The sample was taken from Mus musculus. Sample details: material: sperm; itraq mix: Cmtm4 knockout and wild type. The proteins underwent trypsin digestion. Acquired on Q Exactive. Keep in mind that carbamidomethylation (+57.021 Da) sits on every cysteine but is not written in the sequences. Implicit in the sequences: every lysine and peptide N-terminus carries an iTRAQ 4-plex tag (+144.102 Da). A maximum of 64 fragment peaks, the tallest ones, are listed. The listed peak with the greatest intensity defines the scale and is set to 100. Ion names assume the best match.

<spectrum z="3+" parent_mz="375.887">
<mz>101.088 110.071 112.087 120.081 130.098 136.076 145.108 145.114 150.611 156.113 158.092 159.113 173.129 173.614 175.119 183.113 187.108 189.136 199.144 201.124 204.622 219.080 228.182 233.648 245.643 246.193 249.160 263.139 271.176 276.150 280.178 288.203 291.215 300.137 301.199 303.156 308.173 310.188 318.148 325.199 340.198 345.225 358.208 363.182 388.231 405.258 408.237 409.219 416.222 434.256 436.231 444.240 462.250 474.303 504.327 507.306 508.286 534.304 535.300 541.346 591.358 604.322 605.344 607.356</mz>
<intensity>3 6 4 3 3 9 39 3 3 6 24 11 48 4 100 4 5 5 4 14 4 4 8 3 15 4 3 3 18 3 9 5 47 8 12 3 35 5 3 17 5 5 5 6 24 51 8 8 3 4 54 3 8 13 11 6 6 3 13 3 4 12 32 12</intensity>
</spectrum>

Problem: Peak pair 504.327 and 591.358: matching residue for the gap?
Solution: The separation is 87.031, consistent with serine (S) at residue mass 87.032.

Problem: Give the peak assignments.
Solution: 136.076 Y immonium; 145.108 cleaved tag; 280.178 a1+; 291.215 y1+; 308.173 b1+; 388.231 y2-NH3+; 405.258 y2+; 408.237 a2+; 436.231 b2+; 504.327 y3+; 507.306 a3+; 535.300 b3+; 591.358 y4+; 604.322 b4-H2O+

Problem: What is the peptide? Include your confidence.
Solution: YQVSVNK [very high]

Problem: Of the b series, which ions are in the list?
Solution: b1, b2 and b3.

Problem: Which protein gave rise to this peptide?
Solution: Fibrinogen beta chain (Fgb, Q8K0E8), residues 358 to 364.